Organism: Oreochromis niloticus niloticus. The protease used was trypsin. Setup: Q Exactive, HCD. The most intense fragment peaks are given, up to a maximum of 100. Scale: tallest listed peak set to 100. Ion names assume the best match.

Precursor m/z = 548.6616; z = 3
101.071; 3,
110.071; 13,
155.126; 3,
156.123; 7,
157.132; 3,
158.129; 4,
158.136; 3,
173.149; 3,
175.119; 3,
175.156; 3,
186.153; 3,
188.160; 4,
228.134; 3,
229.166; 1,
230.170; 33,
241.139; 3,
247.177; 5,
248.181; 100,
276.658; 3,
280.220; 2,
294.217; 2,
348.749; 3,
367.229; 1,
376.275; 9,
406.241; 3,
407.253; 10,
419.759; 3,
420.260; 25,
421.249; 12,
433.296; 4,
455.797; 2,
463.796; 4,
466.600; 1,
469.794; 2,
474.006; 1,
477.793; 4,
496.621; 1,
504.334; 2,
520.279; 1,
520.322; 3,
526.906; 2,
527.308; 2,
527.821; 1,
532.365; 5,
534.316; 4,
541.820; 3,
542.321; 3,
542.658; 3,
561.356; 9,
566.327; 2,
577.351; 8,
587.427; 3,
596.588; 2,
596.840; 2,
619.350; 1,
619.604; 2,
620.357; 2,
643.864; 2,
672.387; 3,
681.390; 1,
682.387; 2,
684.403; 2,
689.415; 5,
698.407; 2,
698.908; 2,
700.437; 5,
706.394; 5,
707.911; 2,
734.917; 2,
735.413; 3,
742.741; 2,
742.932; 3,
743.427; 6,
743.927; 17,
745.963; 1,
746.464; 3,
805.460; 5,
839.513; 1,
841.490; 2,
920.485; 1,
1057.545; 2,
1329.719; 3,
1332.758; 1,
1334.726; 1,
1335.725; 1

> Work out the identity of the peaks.
ion	m/z
immonium H	110.071
tag ion	230.170
b1^2+	294.217
y1	376.275
b3^2+	420.260
y2	433.296
b4^2+	469.794
b5^2+	534.316
parent-H2O^3+	542.658
y4	577.351
b1	587.427
y5	706.394
y6	805.460
b3	839.513
y7	920.485
y8	1057.545

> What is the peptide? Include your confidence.
[TMT6plex]-K[TMT6plex]HDVEGSGK[TMT6plex]
How sure: near certain, 99%

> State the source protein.
Spectrin beta chain (SPTB, A0A669F657), residues 2207 to 2215.

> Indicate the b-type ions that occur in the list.
b1, b3, b4 and b5.

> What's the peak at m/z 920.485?
Assignment for m/z 920.485: y7, i.e. the last 7 residues (DVEGSGK), charge 1+.

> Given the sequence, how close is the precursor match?
From the calculated m/z, 548.6610, an error of +1.1 ppm follows.